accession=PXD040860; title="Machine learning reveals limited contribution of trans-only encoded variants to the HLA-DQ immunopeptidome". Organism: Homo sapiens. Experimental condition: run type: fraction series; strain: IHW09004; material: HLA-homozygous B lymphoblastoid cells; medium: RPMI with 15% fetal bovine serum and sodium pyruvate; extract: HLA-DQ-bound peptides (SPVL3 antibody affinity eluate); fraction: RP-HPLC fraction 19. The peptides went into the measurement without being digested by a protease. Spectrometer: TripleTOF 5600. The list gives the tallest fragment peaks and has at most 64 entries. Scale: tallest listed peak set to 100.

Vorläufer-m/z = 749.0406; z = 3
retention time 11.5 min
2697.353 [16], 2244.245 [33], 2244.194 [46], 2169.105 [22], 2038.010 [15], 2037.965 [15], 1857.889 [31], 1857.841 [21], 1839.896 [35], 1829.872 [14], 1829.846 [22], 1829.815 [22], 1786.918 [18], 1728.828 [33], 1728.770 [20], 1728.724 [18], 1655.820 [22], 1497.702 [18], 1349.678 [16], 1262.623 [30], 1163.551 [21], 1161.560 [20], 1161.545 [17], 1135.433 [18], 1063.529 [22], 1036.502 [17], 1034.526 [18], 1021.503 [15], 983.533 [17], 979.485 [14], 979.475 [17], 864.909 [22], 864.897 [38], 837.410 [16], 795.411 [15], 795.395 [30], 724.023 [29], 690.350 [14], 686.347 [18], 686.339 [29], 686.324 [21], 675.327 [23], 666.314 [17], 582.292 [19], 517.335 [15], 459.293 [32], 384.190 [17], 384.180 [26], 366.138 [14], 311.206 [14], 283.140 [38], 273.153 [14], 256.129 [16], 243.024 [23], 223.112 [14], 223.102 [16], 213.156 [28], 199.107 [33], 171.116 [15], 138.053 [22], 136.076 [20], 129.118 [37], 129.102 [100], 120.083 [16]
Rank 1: TPGQGPDRPQEVSYTDTKVIG
ID confidence: very likely
PTMs: none
Chemical formula: C96H153N27O35
Share of listed intensity explained: 26%
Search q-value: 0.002
Protein's organism: Homo sapiens
Residues the ladder does not order: T1-P2, G5-E11, Y14-D16, V19-G21
Fragment annotation:
2697.353 [16] <?>, 2244.245 [33] <?>, 2244.194 [46] <?>, 2169.105 [22] <?>, 2038.010 [15] <?>, 2037.965 [15] <?>, 1857.889 [31] <?>, 1857.841 [21] <?>, 1839.896 [35] <?>, 1829.872 [14] <?>, 1829.846 [22] <?>, 1829.815 [22] <b17>, 1786.918 [18] <y16-H2O>, 1728.828 [33] <?>, 1728.770 [20] <b16>, 1728.724 [18] <?>, 1655.820 [22] <?>, 1497.702 [18] <?>, 1349.678 [16] <?>, 1262.623 [30] <b12>, 1163.551 [21] <b11>, 1161.560 [20] <?>, 1161.545 [17] <?>, 1135.433 [18] <?>, 1063.529 [22] <y20-H2O++>, 1036.502 [17] <?>, 1034.526 [18] <?>, 1021.503 [15] <?>, 983.533 [17] <?>, 979.485 [14] <?>, 979.475 [17] <b18++>, 864.909 [22] <?>, 864.897 [38] <b16++>, 837.410 [16] <?>, 795.411 [15] <?>, 795.395 [30] <?>, 724.023 [29] <?>, 690.350 [14] <?>, 686.347 [18] <?>, 686.339 [29] <?>, 686.324 [21] <?>, 675.327 [23] <b13++>, 666.314 [17] <b13-H2O++>, 582.292 [19] <?>, 517.335 [15] <y5>, 459.293 [32] <?>, 384.190 [17] <b4>, 384.180 [26] <?>, 366.138 [14] <?>, 311.206 [14] <?>, 283.140 [38] <int(PGQ)>, 273.153 [14] <?>, 256.129 [16] <b3>, 243.024 [23] <?>, 223.112 [14] <?>, 223.102 [16] <?>, 213.156 [28] <?>, 199.107 [33] <b2>, 171.116 [15] <a2>, 138.053 [22] <?>, 136.076 [20] <Imm-Y>, 129.118 [37] <?>, 129.102 [100] <?>, 120.083 [16] <?>